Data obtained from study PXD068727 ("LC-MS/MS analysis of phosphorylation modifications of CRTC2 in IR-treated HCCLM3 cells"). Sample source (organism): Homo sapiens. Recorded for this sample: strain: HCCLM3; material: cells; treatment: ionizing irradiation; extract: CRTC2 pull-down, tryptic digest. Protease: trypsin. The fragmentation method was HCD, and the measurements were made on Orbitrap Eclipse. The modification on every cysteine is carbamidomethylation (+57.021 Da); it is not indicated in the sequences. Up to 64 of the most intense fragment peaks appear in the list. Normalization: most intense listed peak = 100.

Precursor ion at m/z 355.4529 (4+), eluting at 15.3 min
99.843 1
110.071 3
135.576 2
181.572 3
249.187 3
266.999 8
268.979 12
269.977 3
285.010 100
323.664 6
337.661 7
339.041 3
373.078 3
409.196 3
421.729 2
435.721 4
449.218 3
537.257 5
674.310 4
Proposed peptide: RHDQHITAVLTK
ID confidence: high, 90%
Chemical formula: C61H103N21O18
Theoretical neutral mass: 1417.7790 Da
Precursor mass error: +2.5 ppm
Matched intensity: 15%
Backbone bonds with an ion: 3 of 11
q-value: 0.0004
Taxon: Homo sapiens
Measured neutral mass: 1417.782 Da
Assignments: 409.196 (b3) | 537.257 (b4) | 674.310 (b5) | 337.661 (b5²⁺) | 435.721 (b7-H2O²⁺) | 110.071 (imm. H)